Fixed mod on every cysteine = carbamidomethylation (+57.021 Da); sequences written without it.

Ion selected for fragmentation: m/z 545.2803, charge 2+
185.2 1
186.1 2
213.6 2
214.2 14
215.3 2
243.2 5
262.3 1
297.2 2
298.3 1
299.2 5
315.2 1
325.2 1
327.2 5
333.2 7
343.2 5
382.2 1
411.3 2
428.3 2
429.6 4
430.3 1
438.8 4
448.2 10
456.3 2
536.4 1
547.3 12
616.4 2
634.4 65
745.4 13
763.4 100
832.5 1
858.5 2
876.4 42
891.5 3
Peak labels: y3 (333.2) | y4 (448.2) | y5 (547.3) | y6 (634.4) | y7 (763.4) | y8 (876.4) | y8^2+ (438.8) | b3 (214.2) | b4 (327.2) | b5 (456.3) | y7-18 (745.4) | a4 (299.2) | a5 (428.3)
Peptide: GGVIESVDASR, 0.99
Modifications: none; Chemical formula: C44H76N14O18; Mass error: -0.1 ppm

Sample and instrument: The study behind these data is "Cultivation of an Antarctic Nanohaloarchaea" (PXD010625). Conditions of this sample: run type: fraction series; organism: Candidatus Nanohaloarchaeum antarcticus with Halorubrum lacusprofundi (enrichment co-culture); material: cells (whole cell protein extract); extract: SDS-PAGE gel slice, in-gel trypsin digest; fraction: gel slice 175-315 kDa. Proteolysis: trypsin. Analysis was carried out on Orbitrap Fusion Lumos. MS2 resolution: low (0.5 m/z tolerance).